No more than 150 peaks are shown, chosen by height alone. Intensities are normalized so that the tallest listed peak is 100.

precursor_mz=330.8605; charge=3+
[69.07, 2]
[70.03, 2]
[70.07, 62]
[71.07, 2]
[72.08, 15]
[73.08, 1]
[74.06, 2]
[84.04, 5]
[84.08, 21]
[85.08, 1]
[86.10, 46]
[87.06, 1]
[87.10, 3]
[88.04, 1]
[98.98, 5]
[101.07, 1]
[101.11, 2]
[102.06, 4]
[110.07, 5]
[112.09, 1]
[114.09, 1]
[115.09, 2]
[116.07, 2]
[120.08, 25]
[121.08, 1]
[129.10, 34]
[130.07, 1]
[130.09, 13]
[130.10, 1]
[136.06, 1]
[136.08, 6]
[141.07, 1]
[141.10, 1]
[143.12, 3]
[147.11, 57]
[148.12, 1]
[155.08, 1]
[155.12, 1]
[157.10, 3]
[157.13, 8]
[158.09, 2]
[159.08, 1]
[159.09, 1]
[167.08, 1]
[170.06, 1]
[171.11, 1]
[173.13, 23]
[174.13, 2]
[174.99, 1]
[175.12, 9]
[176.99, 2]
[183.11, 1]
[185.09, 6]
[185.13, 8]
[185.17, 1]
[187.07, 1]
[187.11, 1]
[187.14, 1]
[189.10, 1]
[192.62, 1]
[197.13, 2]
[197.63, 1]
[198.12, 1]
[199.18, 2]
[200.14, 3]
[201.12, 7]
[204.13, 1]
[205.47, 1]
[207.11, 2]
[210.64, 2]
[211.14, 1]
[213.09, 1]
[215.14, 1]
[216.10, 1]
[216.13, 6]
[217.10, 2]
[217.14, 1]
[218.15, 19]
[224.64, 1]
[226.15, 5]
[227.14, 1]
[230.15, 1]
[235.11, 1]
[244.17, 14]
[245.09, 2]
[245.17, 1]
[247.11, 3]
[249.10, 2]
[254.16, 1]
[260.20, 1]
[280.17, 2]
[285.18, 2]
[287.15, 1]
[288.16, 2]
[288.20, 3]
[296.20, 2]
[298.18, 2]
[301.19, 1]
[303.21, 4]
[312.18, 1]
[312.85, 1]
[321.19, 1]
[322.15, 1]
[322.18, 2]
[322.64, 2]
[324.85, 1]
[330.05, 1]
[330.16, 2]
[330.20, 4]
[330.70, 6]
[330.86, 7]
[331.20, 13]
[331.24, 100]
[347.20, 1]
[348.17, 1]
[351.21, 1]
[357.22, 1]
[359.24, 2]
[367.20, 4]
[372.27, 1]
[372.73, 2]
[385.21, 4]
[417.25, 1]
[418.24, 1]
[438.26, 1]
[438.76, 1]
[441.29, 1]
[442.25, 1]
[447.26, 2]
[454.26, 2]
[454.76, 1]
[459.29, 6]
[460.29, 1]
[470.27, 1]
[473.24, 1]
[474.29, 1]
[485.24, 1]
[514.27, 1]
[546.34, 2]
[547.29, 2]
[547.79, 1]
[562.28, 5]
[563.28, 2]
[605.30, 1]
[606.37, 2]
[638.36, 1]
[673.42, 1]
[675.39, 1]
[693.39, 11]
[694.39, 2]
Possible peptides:
1) PSISFSKPK	very high, 99%
Modified residues: none
Molecular formula: C46H75N11O13
Calculated monoisotopic mass: 989.5546 Da
Mass error: +5.1 ppm
Intensity explained: 54%
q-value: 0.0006
From protein: Nucleolar protein 56 (NOP56, O00567)
Position in protein: 499-507
Protein's organism: Homo sapiens
Ion assignments: Imm-P 70.07 | Imm-P M+1 71.07 | y1^2 74.06 | Imm-K-17 84.08 | Imm-K-17 M+1 85.08 | Imm-L/I 86.10 | Imm-L/I M+1 87.10 | Imm-K 101.11 | Imm-F 120.08 | Imm-F M+1 121.08 | y1-18 129.10 | y1-17 130.09 | y1-18 M+1 130.10 | y1 147.11 | y1 M+1 148.12 | a2 157.10 | b2-18 167.08 | internal-SI-28 173.13 | internal-SI-28 M+1 174.13 | internal-SI-18 183.11 | b2 185.09 | internal-SK-18 198.12 | internal-SI 201.12 | internal-SF-28 207.11 | internal-SK 216.13 | internal-SF-18 217.10 | internal-SK M+1 217.14 | y2-18 226.15 | y2-17 227.14 | y4^2 230.15 | internal-SF 235.11 | y2 244.17 | y2 M+1 245.17 | b3-18 280.17 | internal-SIS 288.16 | b3 298.18 | prec-18^3 324.85 | y6^2 347.20 | b4-18 367.20 | y3 372.27 | b4 385.21 | y8-18^2 438.26 | y4-18 441.29 | y8^2 447.26 | y4 459.29 | b5-18 514.27 | y5 606.37 | y6-18 675.39 | y6 693.39 | y6 M+1 694.39

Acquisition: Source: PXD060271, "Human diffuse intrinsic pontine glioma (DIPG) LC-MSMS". Organism(s): Homo sapiens. The protein sample was treated with trypsin for digestion. Data were collected with HCD fragmentation on Q Exactive HF.